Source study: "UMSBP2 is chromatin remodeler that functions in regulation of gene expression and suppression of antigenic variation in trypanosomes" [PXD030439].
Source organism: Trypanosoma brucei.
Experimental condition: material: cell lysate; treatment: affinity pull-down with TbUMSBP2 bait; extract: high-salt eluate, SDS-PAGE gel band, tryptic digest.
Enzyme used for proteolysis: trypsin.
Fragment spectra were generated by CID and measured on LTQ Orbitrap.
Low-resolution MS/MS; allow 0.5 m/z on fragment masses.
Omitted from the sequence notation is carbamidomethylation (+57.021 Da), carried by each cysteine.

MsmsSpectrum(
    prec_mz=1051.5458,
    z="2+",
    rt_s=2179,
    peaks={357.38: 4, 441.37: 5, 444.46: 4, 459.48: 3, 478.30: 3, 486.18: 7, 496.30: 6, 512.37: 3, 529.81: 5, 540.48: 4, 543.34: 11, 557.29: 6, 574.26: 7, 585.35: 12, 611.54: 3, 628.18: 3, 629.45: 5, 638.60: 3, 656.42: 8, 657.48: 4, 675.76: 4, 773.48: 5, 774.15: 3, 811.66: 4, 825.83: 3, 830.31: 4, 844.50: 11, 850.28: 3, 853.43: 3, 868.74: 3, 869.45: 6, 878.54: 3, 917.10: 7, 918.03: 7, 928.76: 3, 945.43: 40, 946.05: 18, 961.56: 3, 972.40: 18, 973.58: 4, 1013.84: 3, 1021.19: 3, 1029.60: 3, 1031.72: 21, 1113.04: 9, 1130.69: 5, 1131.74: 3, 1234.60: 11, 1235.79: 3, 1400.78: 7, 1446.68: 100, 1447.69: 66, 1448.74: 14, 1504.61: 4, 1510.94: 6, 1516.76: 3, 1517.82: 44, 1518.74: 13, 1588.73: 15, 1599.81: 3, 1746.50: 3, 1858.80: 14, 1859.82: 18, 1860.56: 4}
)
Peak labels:
  1446.68 y13
  1447.69 y13 isotope
  1517.82 y14
  945.43 y18 2+
  1031.72 b10
  1859.82 b18 isotope
  972.40 y9
  1588.73 y15
  1858.80 b18
  1518.74 y14 isotope
  585.35 b6
  1234.60 y11
  844.50 y8
  656.42 b7
  1400.78 b14
  574.26 y5
  917.10 y17 2+
  486.18 a5
  1510.94 b15-H2O
  496.30 b5-H2O
  1130.69 b11
  773.48 y7
  657.48 b7 isotope
  357.38 y3
  973.58 y9 isotope
  1131.74 b11 isotope
  1235.79 y11 isotope
Best candidate: VIGPFAAPDYVQAAQCGLPK, 0.99
Modifications: only the fixed ones | Bond coverage: 14 of 19 | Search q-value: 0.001 | Species: Trypanosoma brucei | Neutral mass: 2101.077 Da | Order taken from the database: V1-I2, P4-F5, P8-D9, C16-G17, P19-K20